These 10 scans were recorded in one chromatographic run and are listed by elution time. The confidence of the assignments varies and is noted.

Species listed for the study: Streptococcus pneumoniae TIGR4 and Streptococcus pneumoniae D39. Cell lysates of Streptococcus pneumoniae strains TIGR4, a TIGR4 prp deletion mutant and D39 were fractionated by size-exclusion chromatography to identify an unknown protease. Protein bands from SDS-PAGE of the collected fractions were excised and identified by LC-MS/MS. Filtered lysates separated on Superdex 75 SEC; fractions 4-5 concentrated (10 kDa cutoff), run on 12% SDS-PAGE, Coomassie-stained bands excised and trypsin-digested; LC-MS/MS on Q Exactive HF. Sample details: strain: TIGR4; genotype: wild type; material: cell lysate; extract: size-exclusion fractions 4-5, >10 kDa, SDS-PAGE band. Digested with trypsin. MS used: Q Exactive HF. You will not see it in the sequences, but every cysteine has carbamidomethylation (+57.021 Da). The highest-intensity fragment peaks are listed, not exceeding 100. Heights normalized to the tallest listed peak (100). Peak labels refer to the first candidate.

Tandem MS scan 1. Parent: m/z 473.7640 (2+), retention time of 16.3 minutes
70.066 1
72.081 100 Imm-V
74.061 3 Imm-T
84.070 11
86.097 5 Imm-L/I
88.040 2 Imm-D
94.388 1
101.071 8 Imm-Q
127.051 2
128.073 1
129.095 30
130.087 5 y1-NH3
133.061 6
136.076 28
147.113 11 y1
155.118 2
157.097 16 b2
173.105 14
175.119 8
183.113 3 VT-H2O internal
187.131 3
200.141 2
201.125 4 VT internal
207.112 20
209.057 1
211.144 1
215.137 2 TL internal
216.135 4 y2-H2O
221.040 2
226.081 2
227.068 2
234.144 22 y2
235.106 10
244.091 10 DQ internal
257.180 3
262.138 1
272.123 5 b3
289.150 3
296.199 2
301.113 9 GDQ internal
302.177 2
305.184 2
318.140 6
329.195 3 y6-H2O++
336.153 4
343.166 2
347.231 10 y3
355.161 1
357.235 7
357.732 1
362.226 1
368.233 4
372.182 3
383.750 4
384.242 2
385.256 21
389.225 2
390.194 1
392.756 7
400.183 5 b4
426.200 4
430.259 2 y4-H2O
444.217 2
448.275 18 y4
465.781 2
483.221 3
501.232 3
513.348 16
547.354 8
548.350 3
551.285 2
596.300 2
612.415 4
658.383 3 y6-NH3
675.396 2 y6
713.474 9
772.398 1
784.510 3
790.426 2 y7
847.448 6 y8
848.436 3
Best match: VGDQVTLSK
Estimated probability: 0.99
Lower-ranked matches: none close
Error: +0.4 ppm
Probable co-eluting peptide: YATVKPIR, charge 2, m/z 474.29; its peaks: y1 = 175.12; b2 = 235.11; b3 = 336.15; y3 = 385.26; y4 = 513.35; y5 = 612.42

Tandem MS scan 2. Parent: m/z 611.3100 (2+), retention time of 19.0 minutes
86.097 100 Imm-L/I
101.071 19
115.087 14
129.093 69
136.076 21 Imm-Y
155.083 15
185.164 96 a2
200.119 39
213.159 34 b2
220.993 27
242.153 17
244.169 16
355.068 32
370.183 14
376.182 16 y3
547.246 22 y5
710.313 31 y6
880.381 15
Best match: IVEGIYGNNDK
Estimated probability: 0.90
Lower-ranked matches: none close
Error: +1.4 ppm

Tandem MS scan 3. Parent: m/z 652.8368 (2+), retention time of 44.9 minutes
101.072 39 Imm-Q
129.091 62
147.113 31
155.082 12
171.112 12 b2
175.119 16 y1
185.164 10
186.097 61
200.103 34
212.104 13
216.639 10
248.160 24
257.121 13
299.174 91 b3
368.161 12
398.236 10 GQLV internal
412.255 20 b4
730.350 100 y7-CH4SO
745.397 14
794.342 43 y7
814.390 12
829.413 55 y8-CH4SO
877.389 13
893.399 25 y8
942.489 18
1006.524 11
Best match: IGQLVGQM[+15.9949]ASER
Estimated probability: 0.45
Lower-ranked matches: LGQLVGQM[+15.9949]ASER (0.45)
The I/L forms fit the peaks equally well.

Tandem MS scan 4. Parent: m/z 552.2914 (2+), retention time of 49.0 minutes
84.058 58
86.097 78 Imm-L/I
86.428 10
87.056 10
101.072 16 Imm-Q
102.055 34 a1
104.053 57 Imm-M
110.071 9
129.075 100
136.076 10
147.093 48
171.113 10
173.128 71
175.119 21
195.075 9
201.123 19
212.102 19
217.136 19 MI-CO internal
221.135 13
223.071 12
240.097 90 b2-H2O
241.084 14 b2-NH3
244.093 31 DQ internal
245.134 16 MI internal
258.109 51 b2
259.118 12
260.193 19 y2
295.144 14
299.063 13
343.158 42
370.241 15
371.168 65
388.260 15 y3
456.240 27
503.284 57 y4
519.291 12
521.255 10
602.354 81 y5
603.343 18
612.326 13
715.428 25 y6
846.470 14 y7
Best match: EQMIVDQIK
Estimated probability: 0.99
Lower-ranked matches: none close
Error: -0.9 ppm

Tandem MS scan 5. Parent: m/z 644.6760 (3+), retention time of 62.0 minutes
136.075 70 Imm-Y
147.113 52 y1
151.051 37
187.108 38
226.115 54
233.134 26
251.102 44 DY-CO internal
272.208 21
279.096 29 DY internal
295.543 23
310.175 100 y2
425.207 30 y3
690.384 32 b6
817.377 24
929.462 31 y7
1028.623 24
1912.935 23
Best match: KVDYIAANKIEYVDYK
Estimated probability: 0.90
Lower-ranked matches: none close
Error: +1.1 ppm

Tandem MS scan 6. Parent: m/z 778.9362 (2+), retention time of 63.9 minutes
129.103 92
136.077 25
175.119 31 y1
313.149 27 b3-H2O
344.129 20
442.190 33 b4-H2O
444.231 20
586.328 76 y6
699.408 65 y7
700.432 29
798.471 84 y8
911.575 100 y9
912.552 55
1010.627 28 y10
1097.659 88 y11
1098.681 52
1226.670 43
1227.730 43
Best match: SDKESVLVLGSGPIR
Estimated probability: 0.99
Lower-ranked matches: none close
Error: +0.6 ppm

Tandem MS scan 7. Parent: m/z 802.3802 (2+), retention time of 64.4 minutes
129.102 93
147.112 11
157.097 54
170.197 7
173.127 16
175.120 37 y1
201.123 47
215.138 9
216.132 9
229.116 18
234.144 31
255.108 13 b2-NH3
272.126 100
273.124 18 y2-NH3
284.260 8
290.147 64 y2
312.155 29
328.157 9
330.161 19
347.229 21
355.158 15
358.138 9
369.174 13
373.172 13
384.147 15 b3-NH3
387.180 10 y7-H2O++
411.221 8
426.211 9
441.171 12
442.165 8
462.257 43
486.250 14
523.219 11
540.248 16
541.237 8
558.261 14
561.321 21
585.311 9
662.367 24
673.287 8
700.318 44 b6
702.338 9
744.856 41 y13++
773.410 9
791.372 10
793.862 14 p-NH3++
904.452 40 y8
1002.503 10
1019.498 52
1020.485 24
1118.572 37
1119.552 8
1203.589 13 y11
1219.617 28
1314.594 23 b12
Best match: DRELADIISGEDDR
Estimated probability: 0.90
Lower-ranked matches: none close
Error: -1.7 ppm
Probable co-eluting peptide: GVDLTVDNQTVDLSK, charge 2, m/z 802.41; its peaks: y1 = 147.11; b2 = 157.10; y2 = 234.14; b3 = 272.13; y3 = 347.23; y4 = 462.26; y9 = 1019.50; y10 = 1118.57; y11 = 1219.62

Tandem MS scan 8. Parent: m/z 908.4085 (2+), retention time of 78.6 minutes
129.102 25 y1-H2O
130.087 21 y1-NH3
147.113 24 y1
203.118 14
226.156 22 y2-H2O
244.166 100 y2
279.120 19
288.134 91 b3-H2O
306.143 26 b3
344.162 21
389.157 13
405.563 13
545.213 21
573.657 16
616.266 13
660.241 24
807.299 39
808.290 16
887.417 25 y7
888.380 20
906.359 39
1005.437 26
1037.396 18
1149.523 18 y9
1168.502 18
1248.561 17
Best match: GTFMMVFDHYEDVPK
Estimated probability: 0.90
Lower-ranked matches: none close
Error: +0.9 ppm

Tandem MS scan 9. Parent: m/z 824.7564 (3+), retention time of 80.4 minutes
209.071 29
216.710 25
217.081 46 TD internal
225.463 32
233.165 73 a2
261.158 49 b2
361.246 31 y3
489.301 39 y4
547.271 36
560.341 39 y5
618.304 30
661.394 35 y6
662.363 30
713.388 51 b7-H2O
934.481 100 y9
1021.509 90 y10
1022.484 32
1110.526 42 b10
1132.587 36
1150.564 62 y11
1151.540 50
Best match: FLAQGTLYTDVIESGTDTAQTIK
Estimated probability: 0.90
Lower-ranked matches: none close
Error: +1.7 ppm

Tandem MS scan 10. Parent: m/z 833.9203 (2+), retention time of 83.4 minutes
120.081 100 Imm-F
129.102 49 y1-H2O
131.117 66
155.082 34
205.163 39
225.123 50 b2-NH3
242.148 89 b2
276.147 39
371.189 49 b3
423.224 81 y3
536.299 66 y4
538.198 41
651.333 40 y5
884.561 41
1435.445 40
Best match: IQEAFNEALDIFEK
Estimated probability: 0.90
Lower-ranked matches: none close
Error: +0.6 ppm